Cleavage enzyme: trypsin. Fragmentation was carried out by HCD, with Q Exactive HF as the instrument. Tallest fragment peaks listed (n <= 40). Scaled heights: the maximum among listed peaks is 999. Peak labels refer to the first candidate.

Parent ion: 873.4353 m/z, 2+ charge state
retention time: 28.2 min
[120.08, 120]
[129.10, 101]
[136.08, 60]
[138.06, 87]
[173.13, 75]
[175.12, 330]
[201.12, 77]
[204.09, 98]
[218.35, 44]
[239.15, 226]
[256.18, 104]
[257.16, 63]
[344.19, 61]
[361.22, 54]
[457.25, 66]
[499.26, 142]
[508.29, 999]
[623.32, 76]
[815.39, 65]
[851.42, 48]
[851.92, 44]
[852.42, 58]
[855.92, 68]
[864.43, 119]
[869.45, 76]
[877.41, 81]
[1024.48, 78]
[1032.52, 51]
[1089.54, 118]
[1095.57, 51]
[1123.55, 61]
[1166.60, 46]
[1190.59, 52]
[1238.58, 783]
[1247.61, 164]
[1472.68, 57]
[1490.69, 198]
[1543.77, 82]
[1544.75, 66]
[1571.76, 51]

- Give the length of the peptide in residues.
  16 residues long.

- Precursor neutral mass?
  It is 1744.856 Da, since (m/z − 1.00728) × 2 gives that value.

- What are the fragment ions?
  175.12 -> y1 | 361.22 -> y3 | 508.29 -> y4 | 623.32 -> y5 | 869.45 -> y7 | 1032.52 -> y8 | 1089.54 -> y9 | 1190.59 -> y10 | 1247.61 -> y11 | 1490.69 -> y14 | 256.18 -> b2 | 499.26 -> b5 | 877.41 -> b9 | 1024.48 -> b10 | 1123.55 -> b11 | 1238.58 -> b12 | 1472.68 -> b14 | 1571.76 -> b15 | 257.16 -> y2-17 | 344.19 -> y3-17 | 852.42 -> y7-17 | 815.39 -> y15-17^2 | 239.15 -> b2-17 | 864.43 -> p-18^2 | 120.08 -> imm. F | 136.08 -> imm. Y

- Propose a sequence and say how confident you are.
  #1 VRGGEGTGYFVDFSVR: 0.99